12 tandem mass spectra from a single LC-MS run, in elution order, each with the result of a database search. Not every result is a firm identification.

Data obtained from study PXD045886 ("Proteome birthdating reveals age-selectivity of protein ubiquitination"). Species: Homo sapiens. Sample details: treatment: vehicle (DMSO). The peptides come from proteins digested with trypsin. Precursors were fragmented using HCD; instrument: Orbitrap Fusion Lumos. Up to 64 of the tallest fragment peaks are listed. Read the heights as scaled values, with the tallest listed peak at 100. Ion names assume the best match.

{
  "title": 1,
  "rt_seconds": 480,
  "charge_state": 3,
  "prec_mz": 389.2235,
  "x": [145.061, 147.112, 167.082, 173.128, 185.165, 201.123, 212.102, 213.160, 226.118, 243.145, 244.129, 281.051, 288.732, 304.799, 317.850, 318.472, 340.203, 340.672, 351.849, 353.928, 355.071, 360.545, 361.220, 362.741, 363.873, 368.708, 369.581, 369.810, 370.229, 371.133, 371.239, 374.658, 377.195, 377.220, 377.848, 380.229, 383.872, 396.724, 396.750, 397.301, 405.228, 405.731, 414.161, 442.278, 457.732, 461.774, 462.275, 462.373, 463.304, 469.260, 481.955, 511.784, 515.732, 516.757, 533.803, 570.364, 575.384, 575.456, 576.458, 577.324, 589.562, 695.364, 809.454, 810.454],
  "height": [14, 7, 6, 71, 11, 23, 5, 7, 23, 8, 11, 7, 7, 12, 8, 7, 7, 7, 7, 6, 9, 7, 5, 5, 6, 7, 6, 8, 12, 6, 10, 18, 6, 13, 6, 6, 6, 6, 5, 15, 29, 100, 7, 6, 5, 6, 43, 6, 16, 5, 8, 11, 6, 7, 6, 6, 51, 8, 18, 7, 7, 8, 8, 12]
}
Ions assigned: none made
Proposed sequence: no reliable match

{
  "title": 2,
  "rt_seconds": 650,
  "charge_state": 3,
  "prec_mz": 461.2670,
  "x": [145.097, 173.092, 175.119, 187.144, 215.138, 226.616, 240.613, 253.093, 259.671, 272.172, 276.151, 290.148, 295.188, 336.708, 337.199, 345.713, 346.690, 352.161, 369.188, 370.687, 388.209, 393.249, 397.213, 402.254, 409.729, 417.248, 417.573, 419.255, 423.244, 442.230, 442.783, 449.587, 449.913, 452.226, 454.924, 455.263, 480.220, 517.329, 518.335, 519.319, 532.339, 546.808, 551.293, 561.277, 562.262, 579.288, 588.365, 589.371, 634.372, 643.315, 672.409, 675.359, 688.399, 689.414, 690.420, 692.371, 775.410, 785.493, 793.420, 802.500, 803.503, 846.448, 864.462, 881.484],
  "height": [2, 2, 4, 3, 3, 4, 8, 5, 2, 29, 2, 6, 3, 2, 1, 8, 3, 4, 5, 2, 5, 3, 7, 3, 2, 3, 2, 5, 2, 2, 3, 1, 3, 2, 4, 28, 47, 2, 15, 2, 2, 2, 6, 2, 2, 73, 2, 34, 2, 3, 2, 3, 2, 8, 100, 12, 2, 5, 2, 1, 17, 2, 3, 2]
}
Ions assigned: none made
Proposed sequence: not identified

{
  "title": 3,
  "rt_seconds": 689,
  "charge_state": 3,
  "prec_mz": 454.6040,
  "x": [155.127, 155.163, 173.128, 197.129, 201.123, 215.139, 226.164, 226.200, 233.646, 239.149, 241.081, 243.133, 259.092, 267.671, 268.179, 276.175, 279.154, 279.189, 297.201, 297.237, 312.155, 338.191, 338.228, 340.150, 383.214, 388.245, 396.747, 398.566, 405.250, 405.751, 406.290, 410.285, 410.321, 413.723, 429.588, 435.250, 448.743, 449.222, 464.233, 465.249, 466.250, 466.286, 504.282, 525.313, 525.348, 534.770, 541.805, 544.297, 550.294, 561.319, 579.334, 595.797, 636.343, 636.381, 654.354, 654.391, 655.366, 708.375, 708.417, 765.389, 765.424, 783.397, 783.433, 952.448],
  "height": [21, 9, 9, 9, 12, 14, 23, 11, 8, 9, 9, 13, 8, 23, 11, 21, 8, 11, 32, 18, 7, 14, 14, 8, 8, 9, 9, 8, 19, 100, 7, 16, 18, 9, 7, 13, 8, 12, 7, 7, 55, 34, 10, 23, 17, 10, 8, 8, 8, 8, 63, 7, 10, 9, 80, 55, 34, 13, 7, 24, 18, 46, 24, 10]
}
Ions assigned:
* 155.127 = y1
* 525.348 = y5
* 654.391 = y6
* 783.433 = y7
* 708.417 = b6
* 525.313 = b9 2+
* 636.381 = y6-H2O
* 765.424 = y7-H2O
* 383.214 = y7-H2O 2+
Proposed sequence: MVLK[+8.0142]VEELVTGK[+8.0142] (weak)

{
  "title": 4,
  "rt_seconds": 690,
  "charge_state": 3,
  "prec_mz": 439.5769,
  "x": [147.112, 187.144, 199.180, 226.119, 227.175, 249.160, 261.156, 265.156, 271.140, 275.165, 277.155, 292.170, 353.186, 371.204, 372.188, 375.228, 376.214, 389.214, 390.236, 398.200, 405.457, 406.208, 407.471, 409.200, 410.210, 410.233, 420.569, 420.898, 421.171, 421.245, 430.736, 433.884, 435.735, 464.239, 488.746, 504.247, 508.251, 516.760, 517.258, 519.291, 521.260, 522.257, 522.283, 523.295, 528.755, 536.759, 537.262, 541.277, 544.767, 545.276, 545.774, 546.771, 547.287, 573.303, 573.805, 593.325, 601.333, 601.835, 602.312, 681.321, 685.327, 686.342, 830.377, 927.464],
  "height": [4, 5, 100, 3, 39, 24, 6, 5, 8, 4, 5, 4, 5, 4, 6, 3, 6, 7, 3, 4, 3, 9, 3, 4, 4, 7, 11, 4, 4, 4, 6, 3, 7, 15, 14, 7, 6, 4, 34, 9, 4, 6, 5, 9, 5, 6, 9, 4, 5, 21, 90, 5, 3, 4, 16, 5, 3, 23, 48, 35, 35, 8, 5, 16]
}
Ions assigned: none made
Proposed sequence: unknown

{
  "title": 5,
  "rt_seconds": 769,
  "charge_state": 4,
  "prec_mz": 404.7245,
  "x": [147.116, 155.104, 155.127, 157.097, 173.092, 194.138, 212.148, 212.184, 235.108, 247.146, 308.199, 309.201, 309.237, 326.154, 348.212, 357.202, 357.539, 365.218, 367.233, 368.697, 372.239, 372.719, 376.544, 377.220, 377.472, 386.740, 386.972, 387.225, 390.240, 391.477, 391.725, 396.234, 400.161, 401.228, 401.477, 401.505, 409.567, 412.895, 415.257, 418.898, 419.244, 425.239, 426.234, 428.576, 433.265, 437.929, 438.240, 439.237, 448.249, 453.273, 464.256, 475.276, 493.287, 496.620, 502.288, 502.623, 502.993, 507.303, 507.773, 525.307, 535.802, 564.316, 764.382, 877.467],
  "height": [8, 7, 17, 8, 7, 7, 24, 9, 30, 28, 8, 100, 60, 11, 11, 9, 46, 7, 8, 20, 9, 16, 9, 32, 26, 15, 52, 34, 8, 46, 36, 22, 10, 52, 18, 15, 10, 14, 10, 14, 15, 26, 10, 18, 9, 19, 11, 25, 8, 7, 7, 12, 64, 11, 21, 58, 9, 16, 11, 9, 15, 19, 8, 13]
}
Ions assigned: none made
Proposed sequence: not identified

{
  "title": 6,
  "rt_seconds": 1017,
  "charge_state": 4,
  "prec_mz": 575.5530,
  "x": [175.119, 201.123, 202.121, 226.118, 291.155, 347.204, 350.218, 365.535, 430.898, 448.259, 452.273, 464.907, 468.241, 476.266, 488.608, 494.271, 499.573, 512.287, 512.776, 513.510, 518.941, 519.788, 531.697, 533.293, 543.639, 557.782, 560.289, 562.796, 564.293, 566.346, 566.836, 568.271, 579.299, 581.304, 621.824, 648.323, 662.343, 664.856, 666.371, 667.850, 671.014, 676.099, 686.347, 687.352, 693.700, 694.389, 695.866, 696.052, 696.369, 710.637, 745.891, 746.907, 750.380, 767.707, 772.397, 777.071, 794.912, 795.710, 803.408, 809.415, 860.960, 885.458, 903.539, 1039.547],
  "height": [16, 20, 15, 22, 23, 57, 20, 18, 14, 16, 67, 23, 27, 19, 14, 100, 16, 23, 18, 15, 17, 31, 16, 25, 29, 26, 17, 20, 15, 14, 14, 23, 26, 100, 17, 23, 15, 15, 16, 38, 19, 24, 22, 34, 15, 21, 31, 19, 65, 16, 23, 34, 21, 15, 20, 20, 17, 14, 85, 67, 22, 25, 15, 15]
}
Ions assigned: none made
Proposed sequence: no reliable match

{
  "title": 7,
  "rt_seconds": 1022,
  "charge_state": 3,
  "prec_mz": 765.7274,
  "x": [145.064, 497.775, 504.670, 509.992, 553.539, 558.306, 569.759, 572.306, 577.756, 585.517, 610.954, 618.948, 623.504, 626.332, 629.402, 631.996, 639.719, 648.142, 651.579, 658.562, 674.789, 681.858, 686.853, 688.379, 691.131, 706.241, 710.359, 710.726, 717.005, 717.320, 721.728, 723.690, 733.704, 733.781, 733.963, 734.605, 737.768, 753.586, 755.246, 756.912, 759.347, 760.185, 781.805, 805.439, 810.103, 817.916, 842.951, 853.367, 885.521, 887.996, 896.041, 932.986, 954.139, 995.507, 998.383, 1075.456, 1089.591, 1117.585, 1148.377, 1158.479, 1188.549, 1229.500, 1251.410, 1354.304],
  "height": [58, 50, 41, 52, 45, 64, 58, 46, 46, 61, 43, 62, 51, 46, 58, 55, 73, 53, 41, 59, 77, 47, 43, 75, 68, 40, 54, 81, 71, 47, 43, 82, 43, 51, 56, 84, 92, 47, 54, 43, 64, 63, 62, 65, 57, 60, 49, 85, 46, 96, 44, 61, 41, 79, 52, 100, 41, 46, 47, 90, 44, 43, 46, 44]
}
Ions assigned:
* 887.996 = y17 2+
Proposed sequence: ELMM[+15.9949]GVLGPLSIDPNMLNAQK[+8.0142] (very weak) / ELMMGVLGPLSIDPNM[+15.9949]LNAQK[+8.0142] (very weak) / ELM[+15.9949]MGVLGPLSIDPNMLNAQK[+8.0142] (very weak)
The fragments leave the site open.

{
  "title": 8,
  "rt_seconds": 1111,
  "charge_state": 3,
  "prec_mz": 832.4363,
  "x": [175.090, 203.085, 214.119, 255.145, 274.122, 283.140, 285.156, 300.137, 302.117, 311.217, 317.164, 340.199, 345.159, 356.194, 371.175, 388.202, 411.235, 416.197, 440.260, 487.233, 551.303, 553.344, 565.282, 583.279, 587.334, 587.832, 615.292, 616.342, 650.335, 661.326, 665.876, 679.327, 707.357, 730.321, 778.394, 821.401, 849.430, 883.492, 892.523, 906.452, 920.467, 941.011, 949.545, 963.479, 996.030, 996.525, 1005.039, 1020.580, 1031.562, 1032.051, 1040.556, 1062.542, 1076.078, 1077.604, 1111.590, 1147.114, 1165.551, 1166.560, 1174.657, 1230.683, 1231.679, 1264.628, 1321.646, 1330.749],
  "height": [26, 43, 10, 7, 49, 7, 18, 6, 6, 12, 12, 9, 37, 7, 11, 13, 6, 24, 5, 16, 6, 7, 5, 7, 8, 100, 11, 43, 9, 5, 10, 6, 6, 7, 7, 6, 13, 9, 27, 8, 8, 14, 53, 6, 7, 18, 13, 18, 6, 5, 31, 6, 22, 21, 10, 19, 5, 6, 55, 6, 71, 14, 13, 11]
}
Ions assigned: none made
Proposed sequence: unknown

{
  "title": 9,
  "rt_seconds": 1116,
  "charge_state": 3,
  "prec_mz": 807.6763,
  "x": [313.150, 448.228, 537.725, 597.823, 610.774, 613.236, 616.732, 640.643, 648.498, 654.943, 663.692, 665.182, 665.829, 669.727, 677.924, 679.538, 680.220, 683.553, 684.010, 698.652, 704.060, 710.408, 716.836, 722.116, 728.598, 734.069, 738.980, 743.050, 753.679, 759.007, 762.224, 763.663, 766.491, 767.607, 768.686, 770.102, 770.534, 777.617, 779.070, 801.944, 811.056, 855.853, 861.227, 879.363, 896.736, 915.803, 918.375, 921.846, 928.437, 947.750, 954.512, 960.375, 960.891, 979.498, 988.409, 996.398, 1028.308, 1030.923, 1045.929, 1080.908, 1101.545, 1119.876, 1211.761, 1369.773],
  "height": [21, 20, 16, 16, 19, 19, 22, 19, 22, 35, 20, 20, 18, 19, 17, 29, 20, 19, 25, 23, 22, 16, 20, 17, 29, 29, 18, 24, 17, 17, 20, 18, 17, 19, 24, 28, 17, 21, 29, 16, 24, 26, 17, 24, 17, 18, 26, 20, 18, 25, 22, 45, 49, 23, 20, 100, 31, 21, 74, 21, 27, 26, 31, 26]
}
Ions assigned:
* 448.228 = y3
* 918.375 = y6
* 879.363 = y13 2+
* 960.891 = y14 2+
* 996.398 = y15 2+
* 1045.929 = y16 2+
* 313.150 = b4-H2O
Proposed sequence: GSSVVAYEGQSWHDYC[+57.0215]FHC[+57.0215]K[+4.0251] (moderate)

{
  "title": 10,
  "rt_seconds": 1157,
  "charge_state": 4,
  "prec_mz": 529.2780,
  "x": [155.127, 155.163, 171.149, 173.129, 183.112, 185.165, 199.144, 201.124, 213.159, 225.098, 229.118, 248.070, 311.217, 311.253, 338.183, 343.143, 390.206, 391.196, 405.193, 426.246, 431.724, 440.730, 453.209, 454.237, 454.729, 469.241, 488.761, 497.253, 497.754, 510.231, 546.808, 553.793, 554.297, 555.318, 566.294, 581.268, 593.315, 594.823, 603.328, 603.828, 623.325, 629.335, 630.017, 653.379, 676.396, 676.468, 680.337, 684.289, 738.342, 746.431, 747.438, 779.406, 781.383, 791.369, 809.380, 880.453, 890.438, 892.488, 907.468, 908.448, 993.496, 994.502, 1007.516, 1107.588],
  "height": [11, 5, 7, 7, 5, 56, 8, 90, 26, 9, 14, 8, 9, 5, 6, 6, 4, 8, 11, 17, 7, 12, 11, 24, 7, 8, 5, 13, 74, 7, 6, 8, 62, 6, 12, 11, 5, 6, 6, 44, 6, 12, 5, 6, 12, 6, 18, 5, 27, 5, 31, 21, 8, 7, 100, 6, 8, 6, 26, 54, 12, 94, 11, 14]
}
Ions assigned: none made
Proposed sequence: no peptide assigned

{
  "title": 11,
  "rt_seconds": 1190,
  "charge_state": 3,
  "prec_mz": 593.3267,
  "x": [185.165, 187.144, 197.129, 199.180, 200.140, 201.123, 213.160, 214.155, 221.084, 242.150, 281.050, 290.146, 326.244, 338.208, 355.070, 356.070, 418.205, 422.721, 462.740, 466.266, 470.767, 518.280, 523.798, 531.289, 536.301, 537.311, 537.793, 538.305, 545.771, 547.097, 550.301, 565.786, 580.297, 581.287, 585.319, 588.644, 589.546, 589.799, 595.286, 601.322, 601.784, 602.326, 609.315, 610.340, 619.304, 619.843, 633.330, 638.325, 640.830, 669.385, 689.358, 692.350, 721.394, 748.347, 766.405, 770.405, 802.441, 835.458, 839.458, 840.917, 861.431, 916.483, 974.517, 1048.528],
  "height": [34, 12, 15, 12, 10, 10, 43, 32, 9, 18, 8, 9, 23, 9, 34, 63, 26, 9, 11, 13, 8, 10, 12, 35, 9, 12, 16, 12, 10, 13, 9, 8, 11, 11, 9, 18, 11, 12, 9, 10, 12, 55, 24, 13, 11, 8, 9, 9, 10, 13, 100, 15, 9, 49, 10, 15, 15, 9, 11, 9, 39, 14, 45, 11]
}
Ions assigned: none made
Proposed sequence: unidentified

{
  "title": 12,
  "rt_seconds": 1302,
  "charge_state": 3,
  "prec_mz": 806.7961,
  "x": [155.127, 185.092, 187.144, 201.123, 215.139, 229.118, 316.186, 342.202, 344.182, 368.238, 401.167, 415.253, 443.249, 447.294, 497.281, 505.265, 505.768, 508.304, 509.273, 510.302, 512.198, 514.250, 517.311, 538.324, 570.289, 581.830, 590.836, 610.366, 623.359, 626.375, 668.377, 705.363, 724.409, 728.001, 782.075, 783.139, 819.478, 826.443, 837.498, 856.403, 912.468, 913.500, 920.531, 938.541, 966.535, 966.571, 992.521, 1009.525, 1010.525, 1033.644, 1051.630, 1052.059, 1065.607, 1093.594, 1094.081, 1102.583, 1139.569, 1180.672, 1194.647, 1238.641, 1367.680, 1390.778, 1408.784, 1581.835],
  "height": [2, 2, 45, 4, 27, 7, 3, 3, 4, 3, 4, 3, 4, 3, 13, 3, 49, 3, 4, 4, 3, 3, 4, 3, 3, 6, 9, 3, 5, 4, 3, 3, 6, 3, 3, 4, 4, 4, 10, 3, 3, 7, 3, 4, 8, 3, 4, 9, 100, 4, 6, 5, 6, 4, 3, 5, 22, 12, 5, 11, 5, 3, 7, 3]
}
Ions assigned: none made
Proposed sequence: unknown